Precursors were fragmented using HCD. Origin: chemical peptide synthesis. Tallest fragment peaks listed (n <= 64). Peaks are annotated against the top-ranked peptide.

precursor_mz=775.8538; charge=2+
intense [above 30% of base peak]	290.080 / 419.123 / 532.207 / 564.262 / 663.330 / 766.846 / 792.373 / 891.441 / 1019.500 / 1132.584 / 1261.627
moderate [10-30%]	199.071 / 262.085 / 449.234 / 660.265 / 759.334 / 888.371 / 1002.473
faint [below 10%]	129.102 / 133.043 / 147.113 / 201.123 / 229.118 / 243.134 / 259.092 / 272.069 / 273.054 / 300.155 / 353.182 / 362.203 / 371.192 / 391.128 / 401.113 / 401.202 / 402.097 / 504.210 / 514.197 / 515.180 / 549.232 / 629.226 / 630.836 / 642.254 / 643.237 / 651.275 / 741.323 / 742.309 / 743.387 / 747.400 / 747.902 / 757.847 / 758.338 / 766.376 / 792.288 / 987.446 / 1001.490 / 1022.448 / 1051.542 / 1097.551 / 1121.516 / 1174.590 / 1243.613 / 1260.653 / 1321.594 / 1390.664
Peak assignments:
- 147.11: y1 +K
- 362.20: y3 +SQ
- 449.23: y4 +S
- 564.26: y5 +D
- 663.33: y6 +V
- 792.37: y7 +E
- 891.44: y8 +V
- 1019.50: y9 +Q
- 1132.58: y10 +L
- 1261.63: y11 +E
- 1390.66: y12 +E
- 290.08: b2 +C[+57.0215]E
- 419.12: b3 +E
- 532.21: b4 +L
- 660.27: b5 +Q
- 759.33: b6 +V
- 888.37: b7 +E
- 987.45: b8 +V
- 129.10: y1-H2O
- 1001.49: y9-H2O
- 1002.47: y9-NH3
- 1243.61: y11-H2O
- 272.07: b2-H2O
- 401.11: b3-H2O
- 514.20: b4-H2O
- 642.25: b5-H2O
- 643.24: b5-NH3
- 741.32: b6-H2O
- 742.31: b6-NH3
- 133.04: a1
- 262.09: a2
- 391.13: a3
- 504.21: a4
- 766.85: precursor-H2O²⁺
- 201.12: internal VE-CO
- 229.12: internal VE
- 243.13: internal EL
- 259.09: internal EE
- 353.18: internal ELQ-H2O
- 371.19: internal ELQ
Rank 1: C[+57.0215]EELQVEVDSSQK
Confidence: near certain
PTMs: carbamidomethylation on C1; Molecular formula: C62H103N17O27S; Intensity explained: 89%; Cleavages seen: 11 of 12; Neutral mass: 1549.693 Da; Residues whose order the peaks leave open: S11-Q12